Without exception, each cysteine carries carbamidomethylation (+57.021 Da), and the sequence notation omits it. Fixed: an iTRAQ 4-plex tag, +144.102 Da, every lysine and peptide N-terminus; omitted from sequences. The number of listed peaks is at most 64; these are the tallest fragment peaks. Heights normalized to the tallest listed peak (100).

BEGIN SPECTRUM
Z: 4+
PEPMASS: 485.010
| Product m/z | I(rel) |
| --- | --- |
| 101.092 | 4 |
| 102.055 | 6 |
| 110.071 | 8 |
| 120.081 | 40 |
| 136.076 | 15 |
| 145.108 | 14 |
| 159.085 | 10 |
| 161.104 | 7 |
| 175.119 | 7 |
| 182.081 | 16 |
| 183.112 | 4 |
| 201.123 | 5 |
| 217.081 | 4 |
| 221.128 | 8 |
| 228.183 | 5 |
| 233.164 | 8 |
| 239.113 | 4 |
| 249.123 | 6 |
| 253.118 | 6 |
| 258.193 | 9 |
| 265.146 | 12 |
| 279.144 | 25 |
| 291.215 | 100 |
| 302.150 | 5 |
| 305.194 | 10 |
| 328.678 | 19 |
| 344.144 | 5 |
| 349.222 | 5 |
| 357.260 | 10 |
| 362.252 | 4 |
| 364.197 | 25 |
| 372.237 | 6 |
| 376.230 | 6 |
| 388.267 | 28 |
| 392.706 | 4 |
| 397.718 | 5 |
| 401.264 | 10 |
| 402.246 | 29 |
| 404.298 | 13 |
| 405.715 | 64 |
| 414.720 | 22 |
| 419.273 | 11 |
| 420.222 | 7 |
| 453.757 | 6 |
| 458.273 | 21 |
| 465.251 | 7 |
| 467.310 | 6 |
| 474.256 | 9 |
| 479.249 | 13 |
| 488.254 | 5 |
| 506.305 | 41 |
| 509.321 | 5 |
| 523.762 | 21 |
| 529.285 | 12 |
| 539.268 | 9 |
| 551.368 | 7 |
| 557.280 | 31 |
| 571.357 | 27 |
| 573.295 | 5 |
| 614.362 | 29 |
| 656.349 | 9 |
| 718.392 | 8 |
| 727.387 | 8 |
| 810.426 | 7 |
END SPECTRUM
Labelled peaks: [(291.215, "y1 +K"), (419.273, "y2 +Q"), (506.305, "y3 +S"), (420.222, "b3 +STS"), (557.280, "b4 +H"), (279.144, "b4^2+"), (656.349, "b5 +V"), (328.678, "b5^2+"), (727.387, "b6 +A"), (364.197, "b6^2+"), (414.720, "b7^2+ +T"), (488.254, "b8^2+ +F"), (401.264, "y2-18"), (402.246, "y2-17"), (539.268, "b4-18"), (810.426, "b7-18"), (405.715, "b7-18^2+"), (479.249, "b8-18^2+"), (305.194, "a2"), (529.285, "a4"), (183.112, "internal LS-18"), (201.123, "internal LS"), (221.128, "internal TF-28"), (249.123, "internal TF"), (344.144, "internal LDD"), (110.071, "Imm-H"), (120.081, "Imm-F"), (145.108, "whole tag")]
Peptide call: STSHVATFLDDLSQK
Posterior probability: 99%
Other possibilities: n/a
PTMs: only the fixed ones; Chemical formula: C79[13C]6H137N21[15N]2O28; Cleavages seen: 9 of 14; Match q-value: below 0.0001; Organism: Mus musculus

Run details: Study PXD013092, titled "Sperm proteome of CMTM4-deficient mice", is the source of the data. The sample was sourced from Mus musculus. Digested with trypsin. Instrument for these spectra: Q Exactive.